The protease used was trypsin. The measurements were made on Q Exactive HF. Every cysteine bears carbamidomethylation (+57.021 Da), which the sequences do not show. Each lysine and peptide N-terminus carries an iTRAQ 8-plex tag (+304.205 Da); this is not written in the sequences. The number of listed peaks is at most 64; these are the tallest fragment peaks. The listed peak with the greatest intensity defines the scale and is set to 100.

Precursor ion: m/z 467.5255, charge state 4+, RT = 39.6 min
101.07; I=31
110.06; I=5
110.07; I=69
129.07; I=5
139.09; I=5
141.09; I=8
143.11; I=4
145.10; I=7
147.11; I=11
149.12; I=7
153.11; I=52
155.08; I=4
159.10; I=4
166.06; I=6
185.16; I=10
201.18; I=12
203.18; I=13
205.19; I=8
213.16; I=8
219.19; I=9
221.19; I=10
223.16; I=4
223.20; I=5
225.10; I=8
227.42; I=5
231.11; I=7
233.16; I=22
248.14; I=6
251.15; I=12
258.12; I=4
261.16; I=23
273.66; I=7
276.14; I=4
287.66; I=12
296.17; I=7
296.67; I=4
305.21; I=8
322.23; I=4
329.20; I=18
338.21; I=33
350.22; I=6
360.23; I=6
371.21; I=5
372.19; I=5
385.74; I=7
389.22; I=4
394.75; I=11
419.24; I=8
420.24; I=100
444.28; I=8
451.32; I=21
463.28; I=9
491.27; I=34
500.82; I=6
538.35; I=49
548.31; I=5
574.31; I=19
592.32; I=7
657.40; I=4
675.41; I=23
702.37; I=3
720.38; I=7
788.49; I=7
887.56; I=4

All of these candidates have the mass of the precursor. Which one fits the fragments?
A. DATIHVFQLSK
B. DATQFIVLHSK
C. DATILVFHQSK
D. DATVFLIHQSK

B, peptide DATQFIVLHSK. The b and y ion matches total 5 for A, 12 for B, 5 for C and 5 for D.

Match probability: 99%
Fragment assignments:
b1 420.24
Imm-H 110.07
y2 538.35
b2 491.27
y3++ 338.21
Imm-Q 101.07
y2-NH3++ 261.16
y3 675.41
y1 451.32
b3-H2O 574.31
y3-H2O++ 329.20
internal LH 251.15
y4++ 394.75
internal IV-CO 185.16
a2 463.28
whole tag 305.21
y5++ 444.28
internal HS 225.10
internal IV 213.16
b3 592.32
b4 720.38
y4 788.49
y4-H2O++ 385.74
y6++ 500.82
y3-H2O 657.40
b4-H2O 702.37